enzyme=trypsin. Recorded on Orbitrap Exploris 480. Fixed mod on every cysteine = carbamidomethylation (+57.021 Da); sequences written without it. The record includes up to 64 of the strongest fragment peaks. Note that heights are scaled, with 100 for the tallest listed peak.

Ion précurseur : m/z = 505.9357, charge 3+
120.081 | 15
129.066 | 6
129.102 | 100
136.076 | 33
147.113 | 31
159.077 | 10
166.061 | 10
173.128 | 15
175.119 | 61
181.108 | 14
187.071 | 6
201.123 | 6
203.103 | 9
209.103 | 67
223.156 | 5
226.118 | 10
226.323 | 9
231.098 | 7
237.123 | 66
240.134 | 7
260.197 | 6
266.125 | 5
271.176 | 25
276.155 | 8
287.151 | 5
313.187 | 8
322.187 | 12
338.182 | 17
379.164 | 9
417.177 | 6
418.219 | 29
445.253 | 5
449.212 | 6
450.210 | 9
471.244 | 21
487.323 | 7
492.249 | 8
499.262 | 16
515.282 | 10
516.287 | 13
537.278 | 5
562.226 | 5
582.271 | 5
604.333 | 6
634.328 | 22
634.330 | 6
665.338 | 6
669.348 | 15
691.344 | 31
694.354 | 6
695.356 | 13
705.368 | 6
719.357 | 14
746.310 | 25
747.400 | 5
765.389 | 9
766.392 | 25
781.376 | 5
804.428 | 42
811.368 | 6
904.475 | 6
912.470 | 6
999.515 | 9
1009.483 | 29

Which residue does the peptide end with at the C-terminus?
Lysine, K.

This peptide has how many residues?
Length: 13 residues.

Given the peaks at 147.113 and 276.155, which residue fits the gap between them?
Measured gap 129.042 versus residue mass 129.043: a match to glutamate (E).

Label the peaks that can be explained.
{"y1": 147.113, "y2": 276.155, "y5": 604.333, "y6": 719.357, "y8": 904.475, "b3": 418.219, "b6": 669.348, "b8": 912.470, "b9": 999.515, "y1-H2O": 129.102, "b2-NH3": 287.151, "imm F": 120.081}

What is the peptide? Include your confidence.
  FRNPPGKDSLQEK, probability 99%

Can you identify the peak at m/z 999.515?
What appears at m/z 999.515 is b9, namely the first 9 residues (FRNPPGKDS), charge 1+.

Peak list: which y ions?
y1, y2, y5, y6 and y8.

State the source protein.
Cell cycle control protein 50A (Tmem30a, Q6AY41), residues 180 to 192.